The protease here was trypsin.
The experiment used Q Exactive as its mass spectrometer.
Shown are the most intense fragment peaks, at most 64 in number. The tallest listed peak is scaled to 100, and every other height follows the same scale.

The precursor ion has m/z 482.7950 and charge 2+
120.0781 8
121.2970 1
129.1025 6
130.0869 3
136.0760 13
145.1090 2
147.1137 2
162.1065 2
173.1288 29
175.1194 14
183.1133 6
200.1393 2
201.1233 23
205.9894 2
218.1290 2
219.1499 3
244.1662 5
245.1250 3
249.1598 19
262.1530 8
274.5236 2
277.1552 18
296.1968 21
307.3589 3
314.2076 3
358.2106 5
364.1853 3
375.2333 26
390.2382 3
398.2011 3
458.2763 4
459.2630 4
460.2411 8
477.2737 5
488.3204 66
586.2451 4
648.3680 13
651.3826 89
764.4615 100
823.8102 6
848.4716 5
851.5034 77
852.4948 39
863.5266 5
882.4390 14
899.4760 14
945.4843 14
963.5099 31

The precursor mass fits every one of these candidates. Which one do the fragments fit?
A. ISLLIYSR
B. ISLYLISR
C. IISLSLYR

B: ISLYLISR. The b and y ions that match come to 7 for A, 10 for B and 4 for C.

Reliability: 99%
Peak identities:
136.0760: Y immonium
173.1288: a2
175.1194: y1
183.1133: b2-H2O
201.1233: b2
245.1250: y2-NH3
249.1598: int(LY-CO)
262.1530: y2
277.1552: int(LY)
296.1968: b3-H2O
314.2076: b3
358.2106: y3-NH3
364.1853: int(SLY)
375.2333: y3
390.2382: int(LYL)
459.2630: b4-H2O
477.2737: b4
488.3204: y4
651.3826: y5
764.4615: y6
851.5034: y7